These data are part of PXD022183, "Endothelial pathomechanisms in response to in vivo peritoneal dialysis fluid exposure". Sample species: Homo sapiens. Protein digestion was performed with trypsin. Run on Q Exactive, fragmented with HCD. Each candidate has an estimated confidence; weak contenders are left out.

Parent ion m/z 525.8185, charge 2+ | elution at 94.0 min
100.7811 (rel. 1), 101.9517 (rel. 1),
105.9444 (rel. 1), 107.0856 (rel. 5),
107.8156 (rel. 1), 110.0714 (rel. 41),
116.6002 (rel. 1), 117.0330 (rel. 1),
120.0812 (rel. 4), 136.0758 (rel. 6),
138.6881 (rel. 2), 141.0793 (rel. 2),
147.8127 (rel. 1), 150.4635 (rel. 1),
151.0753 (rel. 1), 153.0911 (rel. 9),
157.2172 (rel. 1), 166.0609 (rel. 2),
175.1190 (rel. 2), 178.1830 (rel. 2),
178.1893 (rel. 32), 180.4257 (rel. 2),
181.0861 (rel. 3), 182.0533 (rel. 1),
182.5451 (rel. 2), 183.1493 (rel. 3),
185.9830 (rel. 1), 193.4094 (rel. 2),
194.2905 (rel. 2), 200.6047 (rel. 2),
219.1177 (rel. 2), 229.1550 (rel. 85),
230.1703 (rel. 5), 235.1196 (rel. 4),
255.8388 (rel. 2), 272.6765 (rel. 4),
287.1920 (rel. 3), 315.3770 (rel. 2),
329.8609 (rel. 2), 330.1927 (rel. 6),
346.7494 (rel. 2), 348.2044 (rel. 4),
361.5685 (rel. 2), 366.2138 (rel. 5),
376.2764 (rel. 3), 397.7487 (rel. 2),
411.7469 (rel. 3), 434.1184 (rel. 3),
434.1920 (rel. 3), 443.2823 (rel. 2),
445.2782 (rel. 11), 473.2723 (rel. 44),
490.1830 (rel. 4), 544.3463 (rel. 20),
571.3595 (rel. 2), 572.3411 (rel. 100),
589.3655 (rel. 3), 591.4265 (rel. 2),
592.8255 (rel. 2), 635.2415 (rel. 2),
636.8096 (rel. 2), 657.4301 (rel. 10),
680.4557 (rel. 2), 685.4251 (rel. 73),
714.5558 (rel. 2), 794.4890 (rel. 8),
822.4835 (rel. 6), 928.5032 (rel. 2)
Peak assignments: 229.16 is y2 +PL | 366.21 is y3 +H | 287.19 is b1 +(+229.16)-G | 473.27 is b2 +W | 572.34 is b3 +V | 685.43 is b4 +I | 822.48 is b5 +H | 411.75 is b5++ | 348.20 is y3-H2O | 445.28 is a2 | 544.35 is a3 | 657.43 is a4 | 794.49 is a5 | 235.12 is int(HP) | 110.07 is immonium H | 230.17 is tag ion
Likeliest peptide: (+229.16)-GWVIHPL
Confidence: 85%
Could also be: -
Calculated monoisotopic mass: 1049.6225 Da
Bond coverage: 5 of 6
Taxon: Homo sapiens
Precursor neutral mass: 1049.622 Da
Specificity: one end was not made by the enzyme
Order not shown by the fragments: P6-L7